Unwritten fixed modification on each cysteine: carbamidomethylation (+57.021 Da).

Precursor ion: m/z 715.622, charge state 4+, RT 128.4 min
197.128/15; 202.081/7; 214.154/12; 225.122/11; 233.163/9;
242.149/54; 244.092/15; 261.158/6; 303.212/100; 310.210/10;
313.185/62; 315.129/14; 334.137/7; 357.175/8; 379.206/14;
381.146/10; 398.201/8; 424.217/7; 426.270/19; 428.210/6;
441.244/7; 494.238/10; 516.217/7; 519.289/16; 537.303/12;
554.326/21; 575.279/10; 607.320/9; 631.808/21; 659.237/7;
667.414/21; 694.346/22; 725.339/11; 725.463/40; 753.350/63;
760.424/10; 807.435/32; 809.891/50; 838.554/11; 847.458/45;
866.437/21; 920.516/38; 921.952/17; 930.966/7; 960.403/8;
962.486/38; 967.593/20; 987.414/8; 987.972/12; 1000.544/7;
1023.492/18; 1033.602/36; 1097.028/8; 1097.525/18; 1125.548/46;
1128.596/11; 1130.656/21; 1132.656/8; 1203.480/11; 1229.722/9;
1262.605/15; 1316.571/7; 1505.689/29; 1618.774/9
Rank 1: IQALQLFADQLIGGEHYDSGAITDKR (high, 99%)
Elemental formula: C126H199N35O41; Backbone bonds with an ion: 18 of 25; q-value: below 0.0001; From protein: SPTA (MEDL_68691, A0A8S3VPY6); Protein positions: 1410-1435; Observed mass: 2858.459 Da; Order taken from the database: I1-Q2, G13-E15, G20-I22, T23-D24, K25-R26
Assignments:
* 303.212 = y2
* 519.289 = y4
* 760.424 = y7
* 847.458 = y8
* 962.486 = y9
* 1125.548 = y10
* 1262.605 = y11
* 631.808 = y11++
* 1505.689 = y14
* 753.350 = y14++
* 1618.774 = y15
* 809.891 = y15++
* 866.437 = y16++
* 987.972 = y18++
* 1023.492 = y19++
* 1097.028 = y20++
* 242.149 = b2
* 313.185 = b3
* 426.270 = b4
* 554.326 = b5
* 667.414 = b6
* 1000.544 = b9
* 1128.596 = b10
* 921.952 = y17-NH3++
* 225.122 = b2-NH3
* 537.303 = b5-NH3
* 214.154 = a2
* 233.163 = int. LF-CO
* 244.092 = int. DQ
* 261.158 = int. LF
* 315.129 = int. ADQ
* 334.137 = int. FAD
* 357.175 = int. DQL
* 428.210 = int. ADQL
* 441.244 = int. QALQ
* 1097.525 = y20++ isotope

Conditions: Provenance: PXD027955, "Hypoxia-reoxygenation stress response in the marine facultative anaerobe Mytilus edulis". This one is from Mytilus edulis. The study tests how isolated mitochondria of the blue mussel respond to acute hypoxia-reoxygenation stress (10 min anoxia then 15 min reoxygenation) compared with normoxic controls. Enriched mitochondrial phosphoproteins were analysed by label-free LC-MS/MS in five biological replicates per condition. Experimental condition: material: digestive gland mitochondria; extract: phosphoprotein enrichment; treatment: normoxic control. Protease used: trypsin. The mass spectrometer used for acquisition was Q Exactive.